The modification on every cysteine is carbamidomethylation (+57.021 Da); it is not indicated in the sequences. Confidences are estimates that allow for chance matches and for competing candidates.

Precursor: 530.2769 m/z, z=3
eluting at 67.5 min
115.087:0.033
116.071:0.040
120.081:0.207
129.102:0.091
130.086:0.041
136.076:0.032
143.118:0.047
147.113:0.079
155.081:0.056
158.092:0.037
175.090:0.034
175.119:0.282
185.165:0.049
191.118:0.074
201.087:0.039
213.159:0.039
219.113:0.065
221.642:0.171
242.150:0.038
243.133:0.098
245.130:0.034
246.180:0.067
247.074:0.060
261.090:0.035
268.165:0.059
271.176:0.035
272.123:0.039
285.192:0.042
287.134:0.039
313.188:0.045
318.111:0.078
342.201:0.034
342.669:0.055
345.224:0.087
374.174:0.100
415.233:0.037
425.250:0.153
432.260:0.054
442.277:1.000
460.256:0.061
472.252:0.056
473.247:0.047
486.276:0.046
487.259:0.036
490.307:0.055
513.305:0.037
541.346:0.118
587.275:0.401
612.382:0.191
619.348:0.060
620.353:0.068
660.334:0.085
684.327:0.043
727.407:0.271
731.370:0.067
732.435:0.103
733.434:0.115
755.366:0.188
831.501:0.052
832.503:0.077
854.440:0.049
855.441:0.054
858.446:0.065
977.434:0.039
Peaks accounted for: {"y1 +R": 175.119, "y3 +GI": 345.224, "y4 +P": 442.277, "y4^2+": 221.642, "y5 +V": 541.346, "y5^2+": 271.176, "y6 +A": 612.382, "y7 +D": 727.407, "y8 +M": 858.446, "b2 +FA": 219.113, "b5 +AGL": 460.256, "b7 +AE": 660.334, "b8 +A": 731.370, "b10 +MD": 977.434, "y1-NH3": 158.092, "y4-NH3": 425.250, "a2": 191.118, "a5": 432.260, "internal-PG": 155.081, "internal-AE": 201.087, "internal-AGL": 242.150, "internal-MD": 247.074, "internal-AVP": 268.165, "internal-AEA": 272.123, "internal-AAGL": 313.188, "internal-AMD": 318.111, "immonium F": 120.081}
Peptide: FAAGLAEAMDAVPGIR (very high)
PTMs: none
Chemical formula: C70H113N19O21S
Calculated mass: 1587.8079 Da
Precursor mass error: +0.6 ppm
Intensity explained: 58%
Backbone bonds with an ion: 10 of 15
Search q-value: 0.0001
Protein match: Xylose isomerase (Moth_2026, Q2RGW7)
Position in protein: 170-185
Order not fixed by the main ion series: F1-A2, A3-L5, A6-E7, G14-I15
Looks chimeric with: DRTVDPAVLEMLVK (3+, m/z 529.29): y1 147.113, y2 246.180, b4 472.252, y4 490.307, b5 587.275, y5 619.348, b6 684.327, y6 732.435, b7 755.366, y7 831.501, b8 854.440

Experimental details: Organism(s): Moorella thermoacetica ATCC 39073. Experimental condition: strain: ATCC 39073; material: spores; treatment: sporulation at 55 °C; medium: meat liver agar; extract: total spore protein extract. Proteolytic enzyme: trypsin. Peptides were fragmented with HCD and the spectra were recorded on Exactive Plus.